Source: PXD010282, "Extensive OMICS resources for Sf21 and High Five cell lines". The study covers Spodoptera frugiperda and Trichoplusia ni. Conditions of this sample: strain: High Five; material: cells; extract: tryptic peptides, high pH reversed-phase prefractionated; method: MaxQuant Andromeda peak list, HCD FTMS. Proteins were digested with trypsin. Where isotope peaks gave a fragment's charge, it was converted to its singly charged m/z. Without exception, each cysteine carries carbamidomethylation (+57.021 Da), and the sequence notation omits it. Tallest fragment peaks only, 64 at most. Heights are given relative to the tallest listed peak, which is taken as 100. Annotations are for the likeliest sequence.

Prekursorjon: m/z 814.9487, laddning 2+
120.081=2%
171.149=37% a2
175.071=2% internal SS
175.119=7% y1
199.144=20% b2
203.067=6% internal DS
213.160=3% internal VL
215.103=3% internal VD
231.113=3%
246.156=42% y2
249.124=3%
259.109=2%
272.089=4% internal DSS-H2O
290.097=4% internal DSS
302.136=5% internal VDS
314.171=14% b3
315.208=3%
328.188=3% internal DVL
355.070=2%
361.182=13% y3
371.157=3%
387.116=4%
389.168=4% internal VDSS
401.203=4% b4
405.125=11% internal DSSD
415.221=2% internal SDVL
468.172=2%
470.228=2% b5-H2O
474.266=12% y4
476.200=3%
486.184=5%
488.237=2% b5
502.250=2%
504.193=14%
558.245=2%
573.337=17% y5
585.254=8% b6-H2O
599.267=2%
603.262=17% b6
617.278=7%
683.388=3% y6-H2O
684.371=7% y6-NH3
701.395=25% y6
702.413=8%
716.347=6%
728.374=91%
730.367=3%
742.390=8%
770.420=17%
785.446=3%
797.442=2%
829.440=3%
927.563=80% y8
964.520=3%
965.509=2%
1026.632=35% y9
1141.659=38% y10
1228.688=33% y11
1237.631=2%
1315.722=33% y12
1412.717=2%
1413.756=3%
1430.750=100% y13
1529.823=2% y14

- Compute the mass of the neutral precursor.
  Using (m/z − 1.00728) × 2, the mass is 1627.883 Da.

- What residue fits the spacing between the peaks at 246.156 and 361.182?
  The step is 115.026; aspartate (D) has residue mass 115.027 and matches it.

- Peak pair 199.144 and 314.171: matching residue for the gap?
  The two peaks differ by 115.027; this matches aspartate (D), residue mass 115.027.

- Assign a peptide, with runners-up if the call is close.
  VVDSSDVLLQVLDAR
Probability: 99%
Competing matches: none

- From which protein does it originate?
  Nucleolar GTP-binding protein 2 (LOC113501444, A0A7E5WCK4, Trichoplusia ni), residues 218 to 232.